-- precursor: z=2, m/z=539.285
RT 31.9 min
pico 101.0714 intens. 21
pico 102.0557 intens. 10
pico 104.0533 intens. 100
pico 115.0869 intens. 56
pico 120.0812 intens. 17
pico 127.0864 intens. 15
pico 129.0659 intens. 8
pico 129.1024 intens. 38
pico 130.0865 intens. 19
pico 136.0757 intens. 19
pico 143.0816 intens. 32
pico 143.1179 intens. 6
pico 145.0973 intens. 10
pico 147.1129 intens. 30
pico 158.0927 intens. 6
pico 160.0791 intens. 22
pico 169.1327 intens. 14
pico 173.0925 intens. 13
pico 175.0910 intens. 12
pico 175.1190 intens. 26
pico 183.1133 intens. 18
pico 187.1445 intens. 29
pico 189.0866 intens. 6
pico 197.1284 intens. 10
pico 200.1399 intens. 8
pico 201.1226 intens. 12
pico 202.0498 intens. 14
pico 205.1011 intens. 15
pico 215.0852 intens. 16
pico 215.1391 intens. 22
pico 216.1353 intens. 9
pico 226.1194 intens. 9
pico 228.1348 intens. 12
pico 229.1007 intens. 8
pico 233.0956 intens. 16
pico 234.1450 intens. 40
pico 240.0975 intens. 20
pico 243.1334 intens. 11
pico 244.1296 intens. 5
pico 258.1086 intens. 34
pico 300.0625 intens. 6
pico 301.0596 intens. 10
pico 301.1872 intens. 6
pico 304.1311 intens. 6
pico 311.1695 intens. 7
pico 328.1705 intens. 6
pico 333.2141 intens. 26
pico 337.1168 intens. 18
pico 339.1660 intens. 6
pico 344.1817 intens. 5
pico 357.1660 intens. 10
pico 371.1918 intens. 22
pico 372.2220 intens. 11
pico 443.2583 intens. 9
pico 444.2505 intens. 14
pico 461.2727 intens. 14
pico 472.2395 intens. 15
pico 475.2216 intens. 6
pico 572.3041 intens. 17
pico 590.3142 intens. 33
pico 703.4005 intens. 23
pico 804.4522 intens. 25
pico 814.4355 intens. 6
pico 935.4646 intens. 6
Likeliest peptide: AAMTIEQVSK - 99%
Modifications: none
Calculated monoisotopic mass: 1076.5536 Da
Backbone bonds with an ion: 8 of 9
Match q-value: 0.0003
Residues whose order the peaks leave open: none
Assignments: Q immonium 101.07, E immonium 102.06, M immonium 104.05, a2 115.09, y1-H2O 129.10, y1-NH3 130.09, b2 143.08, y1 147.11, internal-TI-CO 187.14, internal-TI-H2O 197.13, internal-QV-CO 200.14, internal-MT-CO 205.10, internal-MT-H2O 215.09, internal-TI 215.14, y2-H2O 216.14, internal-QV 228.13, internal-MT 233.10, y2 234.15, internal-EQ-H2O 240.10, internal-IE 243.13, internal-EQ 258.11, internal-AMT 304.13, y3 333.21, internal-TIE 344.18, internal-IEQ 371.19, y4-H2O 443.26, y4-NH3 444.25, y4 461.27, internal-TIEQ 472.24, internal-MTIE 475.22, y5-H2O 572.30, y5 590.31, y6 703.40, y7 804.45

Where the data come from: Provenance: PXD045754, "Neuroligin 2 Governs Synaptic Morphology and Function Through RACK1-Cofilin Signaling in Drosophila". The sample derives from Drosophila melanogaster. Conditions of this sample: extract: affinity pull-down. Proteolytic enzyme: trypsin. The fragmentation method was HCD, and the measurements were made on Q Exactive.